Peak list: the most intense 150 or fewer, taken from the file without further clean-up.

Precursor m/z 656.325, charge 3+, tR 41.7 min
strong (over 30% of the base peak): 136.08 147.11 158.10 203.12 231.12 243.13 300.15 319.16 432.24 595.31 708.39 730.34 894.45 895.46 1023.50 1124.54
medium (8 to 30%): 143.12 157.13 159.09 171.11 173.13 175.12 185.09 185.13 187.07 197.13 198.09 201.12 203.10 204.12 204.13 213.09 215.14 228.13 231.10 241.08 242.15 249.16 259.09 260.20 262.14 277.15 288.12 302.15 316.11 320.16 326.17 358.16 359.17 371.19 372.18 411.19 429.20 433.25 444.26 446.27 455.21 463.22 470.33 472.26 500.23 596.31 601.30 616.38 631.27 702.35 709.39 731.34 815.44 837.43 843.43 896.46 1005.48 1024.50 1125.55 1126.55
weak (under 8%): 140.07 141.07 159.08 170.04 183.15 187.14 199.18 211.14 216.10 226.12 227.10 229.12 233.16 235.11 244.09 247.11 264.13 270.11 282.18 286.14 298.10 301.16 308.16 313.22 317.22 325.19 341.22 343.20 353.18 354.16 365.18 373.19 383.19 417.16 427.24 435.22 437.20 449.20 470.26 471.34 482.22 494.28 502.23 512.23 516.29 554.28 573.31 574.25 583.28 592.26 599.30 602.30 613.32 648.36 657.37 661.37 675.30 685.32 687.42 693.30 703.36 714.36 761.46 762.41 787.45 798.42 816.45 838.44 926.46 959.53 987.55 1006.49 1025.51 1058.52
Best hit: MVAGLEEITEGELYIGDK
Confidence: 0.99
Modified residues: none | Calculated mass: 1965.9605 Da | Intensity explained: 72% | Cleavages seen: 16 of 17 | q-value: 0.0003 | Source protein: ABC transporter related protein (Cthe_1862, A3DGK4) | Position in protein: 49-66 | Measured neutral mass: 1965.953 Da | Order not shown by the fragments: M1-V2
Fragment ions:
mz,ion
147.11,y1
262.14,y2
319.16,y3
432.24,y4
595.31,y5
708.39,y6
837.43,y7
894.45,y8
1023.50,y9
1124.54,y10
231.12,b2
302.15,b3
359.17,b4
472.26,b5
601.30,b6
730.34,b7
843.43,b8
1005.48,y9-H2O
926.46,b9-H2O
203.12,a2
444.26,a5
573.31,a6
702.35,a7
143.12,int VA-CO
159.08,int EG-CO
171.11,int VA
187.07,int EG
187.14,int IT-CO
197.13,int IT-H2O
203.10,int TE-CO
213.09,int TE-H2O
215.14,int IT
228.13,int VAG
231.10,int TE
241.08,int EE-H2O
242.15,int AGL
243.13,int LE
249.16,int LY-CO
259.09,int EE
270.11,int TEG-H2O
277.15,int LY
286.14,int IGD
288.12,int TEG
298.10,int EGE-H2O
300.15,int GLE
316.11,int EGE
341.22,int VAGL
354.16,int LEE-H2O
371.19,int AGLE
372.18,int LEE
417.16,int TEGE
429.20,int GLEE
449.20,int YIGD
463.22,int GELY
136.08,immonium Y
204.12,a2 13C
301.16,int GLE 13C
320.16,y3 13C
433.25,y4 13C
596.31,y5 13C
602.30,b6 13C
703.36,a7 13C
709.39,y6 13C
731.34,b7 13C
838.44,y7 13C
895.46,y8 13C
896.46,y8 13C2
1006.49,y9-H2O 13C
1024.50,y9 13C
1025.51,y9 13C2
1125.55,y10 13C
1126.55,y10 13C2

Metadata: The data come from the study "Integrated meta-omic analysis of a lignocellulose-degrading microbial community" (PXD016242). Conditions of this sample: organism: SEM1b microbial consortium (Ruminiclostridium thermocellum, Coprothermobacter proteolyticus, Methanothermobacter thermautotrophicus and others); material: cells from culture; medium: spruce cellulose medium; time: 18 h. The digesting enzyme was trypsin. MS/MS on Q Exactive, fragmentation by HCD.